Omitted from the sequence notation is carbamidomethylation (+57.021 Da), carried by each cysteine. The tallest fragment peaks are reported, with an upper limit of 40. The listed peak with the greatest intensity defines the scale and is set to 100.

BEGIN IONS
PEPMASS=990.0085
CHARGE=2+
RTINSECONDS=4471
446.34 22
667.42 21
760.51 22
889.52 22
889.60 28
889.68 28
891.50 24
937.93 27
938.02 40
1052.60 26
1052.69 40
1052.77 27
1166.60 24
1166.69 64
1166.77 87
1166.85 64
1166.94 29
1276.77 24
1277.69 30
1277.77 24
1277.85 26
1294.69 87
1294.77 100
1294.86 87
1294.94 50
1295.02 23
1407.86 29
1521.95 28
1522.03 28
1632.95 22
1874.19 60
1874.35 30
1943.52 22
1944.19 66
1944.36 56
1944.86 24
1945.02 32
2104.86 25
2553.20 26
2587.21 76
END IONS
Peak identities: 446.34 is y_4, 667.42 is b_6-H2O, 760.51 is y_7, 889.68 is y_8, 1052.69 is y_9, 1166.77 is y_10, 1276.77 is y_11-H2O, 1277.69 is y_11-NH3, 1294.77 is y_11, 1407.86 is y_12, 1522.03 is y_13, 1632.95 is b_14
Rank 1: LNTENIQNYEQSVVLSK [near certain]
Mods: none; Formula: C85H139N23O31; Error: +0.9 ppm; Share of listed intensity explained: 29%; Cleavages seen: 9 of 16; Source protein: Small ribosomal subunit protein bS6 (rpsF, Q6MUK4); Protein positions: 89-105; Precursor neutral mass: 1978.002 Da; Order taken from the database: L1-E4, Q11-V13, L15-K17

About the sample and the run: The study covers Mycoplasmoides genitalium G37 and Mycoplasma mycoides subsp. capri str. GM12. Experimental condition: strain: JCVI-Syn3A; material: membrane-enriched cell fraction; genotype: synthetic minimal genome; medium: SP4 medium with 3 mg/mL maltose; time: stationary phase; extract: trypsin/Lys-C digest, C18 cleanup. The digest was prepared with trypsin. Spectra were acquired on LTQ Orbitrap Velos Pro. Fragment tolerance: 0.5 m/z.